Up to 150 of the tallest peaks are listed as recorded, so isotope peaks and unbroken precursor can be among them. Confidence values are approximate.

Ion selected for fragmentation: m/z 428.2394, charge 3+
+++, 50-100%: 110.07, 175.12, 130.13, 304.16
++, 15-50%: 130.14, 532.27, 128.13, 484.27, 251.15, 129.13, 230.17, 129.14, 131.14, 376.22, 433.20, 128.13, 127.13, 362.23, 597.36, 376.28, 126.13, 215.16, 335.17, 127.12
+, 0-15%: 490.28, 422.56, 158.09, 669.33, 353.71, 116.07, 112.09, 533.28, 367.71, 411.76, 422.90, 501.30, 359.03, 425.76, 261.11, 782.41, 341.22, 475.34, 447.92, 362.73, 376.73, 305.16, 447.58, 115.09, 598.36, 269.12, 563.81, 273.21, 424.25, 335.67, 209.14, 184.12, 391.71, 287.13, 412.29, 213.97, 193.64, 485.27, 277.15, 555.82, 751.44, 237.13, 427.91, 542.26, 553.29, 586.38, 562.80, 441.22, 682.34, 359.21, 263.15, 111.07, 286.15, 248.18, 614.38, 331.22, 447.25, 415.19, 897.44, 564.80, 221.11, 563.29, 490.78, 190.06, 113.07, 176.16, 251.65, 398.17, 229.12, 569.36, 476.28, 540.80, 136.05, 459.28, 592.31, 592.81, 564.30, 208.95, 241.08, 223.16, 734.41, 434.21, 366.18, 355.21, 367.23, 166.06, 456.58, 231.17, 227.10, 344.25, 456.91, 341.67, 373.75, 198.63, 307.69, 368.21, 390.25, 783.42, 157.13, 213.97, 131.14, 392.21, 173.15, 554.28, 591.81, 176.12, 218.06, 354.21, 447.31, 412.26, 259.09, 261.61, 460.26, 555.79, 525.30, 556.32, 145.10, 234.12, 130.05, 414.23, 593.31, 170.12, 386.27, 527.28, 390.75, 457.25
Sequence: (+229.16)-RDLHVEER (prob. 0.99)
Formula: C51[13C]4H92N17[15N]O17 | Theoretical neutral mass: 1281.6992 Da | Precursor error: -2.2 ppm | From protein: Phosphatidylcholine transfer protein (PCTP, A0A5F5PRJ2) | Residues: 121-128 | Species: Equus caballus
Annotation: 110.07: immonium H, 111.07: immonium H isotope, 112.09: immonium R-NH3, 126.13: tag reporter, 127.12: tag reporter, 127.13: tag reporter, 128.13: tag reporter, 128.13: tag reporter, 129.13: tag reporter, 129.14: tag reporter, 130.13: tag reporter, 130.14: tag reporter, 131.14: tag reporter, 131.14: tag reporter, 158.09: y(1)-NH3, 175.12: y(1), 176.12: y(1) isotope, 193.64: b(1)^2+, 209.14: int(HV-CO), 229.12: int(DL), 230.17: tag ion, 231.17: tag ion isotope, 237.13: int(HV), 241.08: int(EE-H2O), 251.15: b(2)^2+, 251.65: b(2)^2+ isotope, 259.09: int(EE), 286.15: y(2)-H2O, 287.13: y(2)-NH3, 304.16: y(2), 305.16: y(2) isotope, 307.69: b(3)^2+, 335.17: y(5)^2+, 335.67: y(5)^2+ isotope, 366.18: int(DLH), 367.71: b(4)-NH3^2+, 368.21: b(4)-NH3^2+ isotope, 376.22: b(4)^2+, 376.73: b(4)^2+ isotope, 386.27: b(1), 391.71: y(6)^2+, 392.21: y(6)^2+ isotope, 415.19: y(3)-H2O, 422.56: prec-NH3^3+, 422.90: prec-NH3^3+ isotope, 425.76: b(5)^2+, 433.20: y(3), 434.21: y(3) isotope, 484.27: b(2)-NH3, 485.27: b(2)-NH3 isotope, 490.28: b(6)^2+, 490.78: b(6)^2+ isotope, 501.30: b(2), 532.27: y(4), 533.28: y(4) isotope, 597.36: b(3)-NH3, 598.36: b(3)-NH3 isotope, 614.38: b(3), 669.33: y(5), 734.41: b(4)-NH3, 751.44: b(4), 782.41: y(6), 783.42: y(6) isotope, 897.44: y(7)

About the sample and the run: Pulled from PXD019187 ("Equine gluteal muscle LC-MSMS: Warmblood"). The sample under study is from Equus caballus. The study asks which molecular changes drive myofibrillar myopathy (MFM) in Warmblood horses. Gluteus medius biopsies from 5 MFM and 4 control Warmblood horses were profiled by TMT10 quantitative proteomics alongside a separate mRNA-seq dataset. Experimental condition: strain: Warmblood; material: gluteus medius muscle; mixed groups: myofibrillar myopathy and control horses in one TMT10 set; extract: RIPA buffer protein extract, tryptic peptides. Digestion protease: trypsin. The peptides were measured on Q Exactive HF.